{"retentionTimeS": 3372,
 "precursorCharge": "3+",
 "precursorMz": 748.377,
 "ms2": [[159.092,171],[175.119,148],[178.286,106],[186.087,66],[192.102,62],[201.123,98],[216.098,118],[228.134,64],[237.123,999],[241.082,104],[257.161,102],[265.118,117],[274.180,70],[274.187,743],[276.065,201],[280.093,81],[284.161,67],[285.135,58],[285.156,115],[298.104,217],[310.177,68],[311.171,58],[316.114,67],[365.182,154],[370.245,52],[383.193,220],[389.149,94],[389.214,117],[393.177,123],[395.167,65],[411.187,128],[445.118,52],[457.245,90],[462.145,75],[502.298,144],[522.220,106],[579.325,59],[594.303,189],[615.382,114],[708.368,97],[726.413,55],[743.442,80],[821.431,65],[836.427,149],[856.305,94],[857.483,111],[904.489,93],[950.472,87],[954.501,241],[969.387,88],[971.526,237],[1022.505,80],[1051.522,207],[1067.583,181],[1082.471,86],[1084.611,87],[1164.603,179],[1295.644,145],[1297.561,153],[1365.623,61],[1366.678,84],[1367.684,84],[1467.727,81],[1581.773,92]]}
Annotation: 186.087 = int. GGA, 228.134 = int. GAV, 237.123 = a2, 265.118 = b2, 285.156 = int. GGAV, 310.177 = y2, 457.245 = y3, 594.303 = y4, 821.431 = y6, 950.472 = y7, 1051.522 = y8, 1164.603 = y9, 1295.644 = y10, 1366.678 = y11, 1367.684 = y11 isotope, 1467.727 = y12, 1581.773 = y13
Sequence: TYGGAVLNTAMLTENIHFYK
Probability: 99%
Chemical formula: C102H155N25O30S | Calculated mass: 2242.1092 Da | Neutral mass: 2242.109 Da | Order not fixed by the main ion series: T1-Y2, G3-L7, N15-I16, Y19-K20

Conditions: The sample analysed here came from Escherichia coli. Anti-FLAG pulldown with TEV elution; sulfo-SDA crosslinking (50-1000 µM) with UV stimulation at 365 nm; LysC/trypsin digestion; Superdex peptide SEC fractionation; nanoLC on 50 cm EASY-Spray C18; Orbitrap Fusion Lumos DDA with HCD; xiSEARCH. Sample details: run type: fraction series; strain: K12; material: affinity pull-down eluate from cell lysate; genotype: SPA-tagged yacL; treatment: anti-FLAG pull-down, bait YacL; extract: sulfo-SDA crosslinked tryptic peptides, peptide size exclusion fraction; fraction: SEC fraction 08. Proteins were subjected to digestion with trypsin. MS used: Orbitrap Fusion Lumos.